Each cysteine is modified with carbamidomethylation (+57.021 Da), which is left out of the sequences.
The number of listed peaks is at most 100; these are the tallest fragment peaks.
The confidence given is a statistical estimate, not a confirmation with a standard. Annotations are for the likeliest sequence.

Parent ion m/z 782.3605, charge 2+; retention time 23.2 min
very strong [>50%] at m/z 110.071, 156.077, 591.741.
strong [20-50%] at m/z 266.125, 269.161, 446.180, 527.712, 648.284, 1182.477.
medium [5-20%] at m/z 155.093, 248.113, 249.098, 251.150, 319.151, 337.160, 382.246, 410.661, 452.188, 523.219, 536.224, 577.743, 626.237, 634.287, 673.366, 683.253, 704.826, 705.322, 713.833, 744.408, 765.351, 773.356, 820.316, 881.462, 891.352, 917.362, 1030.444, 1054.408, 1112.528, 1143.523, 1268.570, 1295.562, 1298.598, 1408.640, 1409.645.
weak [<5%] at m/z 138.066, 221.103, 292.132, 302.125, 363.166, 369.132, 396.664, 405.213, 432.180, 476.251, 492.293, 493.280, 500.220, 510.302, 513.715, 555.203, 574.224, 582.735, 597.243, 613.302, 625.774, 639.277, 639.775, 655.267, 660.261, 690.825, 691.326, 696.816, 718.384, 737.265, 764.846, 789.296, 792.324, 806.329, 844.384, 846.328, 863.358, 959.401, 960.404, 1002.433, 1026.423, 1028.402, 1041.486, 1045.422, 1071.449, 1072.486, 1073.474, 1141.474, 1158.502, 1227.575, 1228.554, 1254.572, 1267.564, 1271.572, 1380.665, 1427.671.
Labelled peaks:
- y1 +H, 156.08
- y2 +I, 269.16
- y3 +I, 382.25
- y4 +Q, 510.30
- y5 +Y, 673.37
- y6 +A, 744.41
- y7 +H, 881.46
- y8 +C, 1041.49
- y9 +A, 1112.53
- y11 +AD, 1298.60
- y12 2+ +Q, 713.83
- b2 +HQ, 266.13
- b3 +A, 337.16
- b4 +D, 452.19
- b5 +A, 523.22
- b6 +C, 683.25
- b7 +H, 820.32
- b7 2+, 410.66
- b8 +A, 891.35
- b8 2+, 446.18
- b9 +Y, 1054.41
- b9 2+, 527.71
- b10 +Q, 1182.48
- b10 2+, 591.74
- b11 +I, 1295.56
- b11 2+, 648.28
- b12 +I, 1408.64
- b12 2+, 704.83
- y1-H2O, 138.07
- y2-H2O, 251.15
- y4-H2O, 492.29
- y4-NH3, 493.28
- y12-NH3 2+, 705.32
- b2-H2O, 248.11
- b2-NH3, 249.10
- b3-H2O, 319.15
- b10-H2O 2+, 582.74
- b11-H2O 2+, 639.28
- b11-NH3 2+, 639.78
- a7, 792.32
- a8, 863.36
- a9, 1026.42
- a11, 1267.56
- precursor-H2O 2+, 773.36
- int. YQ, 292.13
- int. AYQ, 363.17
- int. ACH, 369.13
- int. YQI, 405.21
- int. AYQI, 476.25
- Imm-H, 110.07
- a11 isotope, 1268.57
- b12 isotope, 1409.65
Ranking:
#1 HQADACHAYQIIH: 0.99
PTMs: only the fixed ones
Theoretical neutral mass: 1562.7048 Da
Observed mass: 1562.706 Da
Order taken from the database: none

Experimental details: Fragmentation was done with HCD. Material: synthetic peptides.